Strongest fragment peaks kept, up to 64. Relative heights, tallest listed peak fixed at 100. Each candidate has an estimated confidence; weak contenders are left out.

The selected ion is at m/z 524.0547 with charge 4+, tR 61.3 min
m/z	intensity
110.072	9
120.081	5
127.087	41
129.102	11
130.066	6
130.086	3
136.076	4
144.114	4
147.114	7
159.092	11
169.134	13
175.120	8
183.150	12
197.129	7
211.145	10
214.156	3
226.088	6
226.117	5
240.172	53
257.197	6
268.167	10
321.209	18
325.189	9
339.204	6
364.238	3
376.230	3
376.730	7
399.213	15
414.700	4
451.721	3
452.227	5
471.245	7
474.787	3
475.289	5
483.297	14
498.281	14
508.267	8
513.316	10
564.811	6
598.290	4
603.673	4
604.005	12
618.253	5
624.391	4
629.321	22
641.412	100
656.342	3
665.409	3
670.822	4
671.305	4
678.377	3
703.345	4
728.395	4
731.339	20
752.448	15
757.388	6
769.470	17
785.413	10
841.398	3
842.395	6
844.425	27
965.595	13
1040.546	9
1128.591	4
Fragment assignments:
110.072 → immonium H
129.102 → y1-H2O+
130.086 → y1-NH3+
136.076 → immonium Y
144.114 → a1+
147.114 → y1+
257.197 → a2+
268.167 → b2-NH3+
321.209 → y6++
325.189 → PVQ internal
364.238 → HII internal
376.730 → y7-NH3++
451.721 → b7++
474.787 → y9-NH3++
483.297 → y9++
508.267 → b8++
564.811 → b9++
603.673 → y16+++
624.391 → y6-NH3+
641.412 → y6+
752.448 → y7-NH3+
769.470 → y7+
965.595 → y9+
1128.591 → b9+
Likeliest peptide: K[Carbamyl]LSTYEHIIPVQPGRLAK (very weak)

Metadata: Species listed for the study: Anolis carolinensis and Pogona vitticeps. Conditions of this sample: material: back skin. The enzyme used for digestion was trypsin. Spectra were recorded on Orbitrap Exploris 480 using HCD fragmentation.